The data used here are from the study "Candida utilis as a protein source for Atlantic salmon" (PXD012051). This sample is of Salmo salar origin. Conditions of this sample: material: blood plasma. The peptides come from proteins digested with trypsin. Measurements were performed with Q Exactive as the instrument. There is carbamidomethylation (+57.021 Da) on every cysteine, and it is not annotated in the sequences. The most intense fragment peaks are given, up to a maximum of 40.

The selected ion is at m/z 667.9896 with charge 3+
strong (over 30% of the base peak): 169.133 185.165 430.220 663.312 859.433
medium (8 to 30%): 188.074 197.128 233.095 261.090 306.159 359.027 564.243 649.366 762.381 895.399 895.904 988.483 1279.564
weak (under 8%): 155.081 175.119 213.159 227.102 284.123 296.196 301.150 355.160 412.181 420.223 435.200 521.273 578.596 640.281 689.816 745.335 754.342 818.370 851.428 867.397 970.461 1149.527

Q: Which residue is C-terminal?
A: K = lysine.

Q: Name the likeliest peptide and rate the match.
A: LVGPEQVMCHSDKTWSK (confidence 99%)

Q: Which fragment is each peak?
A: 420.223: y3; 521.273: y4; 649.366: y5; 851.428: y7; 988.483: y8; 1279.564: y10; 640.281: y10^2+; 689.816: y11^2+; 818.370: y13^2+; 895.399: y15^2+; 213.159: b2; 970.461: y8-18; 745.335: y12-17^2+; 185.165: a2; 895.904: y15^2+ isotope

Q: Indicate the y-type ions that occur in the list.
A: y3, y4, y5, y7, y8, y10, y11, y13 and y15.

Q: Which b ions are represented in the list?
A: b2.

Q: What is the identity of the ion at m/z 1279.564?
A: The peak at m/z 1279.564 is assigned to y10, which represents the last 10 residues (MCHSDKTWSK), charge 1+.